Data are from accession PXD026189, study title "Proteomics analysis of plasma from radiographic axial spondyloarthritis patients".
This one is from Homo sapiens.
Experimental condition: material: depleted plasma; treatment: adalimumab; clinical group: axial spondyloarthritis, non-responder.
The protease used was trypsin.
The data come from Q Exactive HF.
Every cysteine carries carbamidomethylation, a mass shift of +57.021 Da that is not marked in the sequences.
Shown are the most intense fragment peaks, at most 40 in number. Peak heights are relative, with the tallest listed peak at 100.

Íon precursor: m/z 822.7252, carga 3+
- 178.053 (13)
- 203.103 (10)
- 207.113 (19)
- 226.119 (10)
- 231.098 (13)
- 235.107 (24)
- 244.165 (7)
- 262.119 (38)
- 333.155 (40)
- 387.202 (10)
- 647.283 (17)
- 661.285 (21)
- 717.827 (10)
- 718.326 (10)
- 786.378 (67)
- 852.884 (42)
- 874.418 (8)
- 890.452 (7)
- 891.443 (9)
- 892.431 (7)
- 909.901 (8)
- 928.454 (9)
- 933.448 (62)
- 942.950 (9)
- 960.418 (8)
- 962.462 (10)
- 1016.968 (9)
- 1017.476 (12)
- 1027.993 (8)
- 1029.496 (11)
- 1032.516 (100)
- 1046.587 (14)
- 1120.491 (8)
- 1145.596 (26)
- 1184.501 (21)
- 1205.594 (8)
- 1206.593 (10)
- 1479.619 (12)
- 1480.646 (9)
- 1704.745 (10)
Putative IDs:
* AYISM(+15.99)HSYSQHIVFPYSYTR, probability 0.90
Modifications: oxidation on M5
Formula: C114H160N28O32S
Monoisotopic mass: 2465.1474 Da
Bond coverage: 8 of 19
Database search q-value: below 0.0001
Protein: Carboxypeptidase B2 (CPB2, Q96IY4)
Residues: 305-324
Species: Homo sapiens
Neutral mass: 2465.154 Da
Order not fixed by the main ion series: A1-Y2, I3-M5, S7-Q10, P15-R20
Ion assignments: 207.11 -> a2, 235.11 -> b2, 661.29 -> b11++, 717.83 -> b12++, 718.33 -> b12++ iso1, 786.38 -> y6, 874.42 -> y14++, 933.45 -> y7, 942.95 -> y15++, 1032.52 -> y8, 1145.60 -> y9, 1184.50 -> b10
Likely co-fragmented peptide: FNAVLTNPQGDYDTSTGKFTCK [z=3] - 262.12 -> b2, 333.16 -> b3, 928.45 -> y8, 1029.50 -> y9, 1704.75 -> y15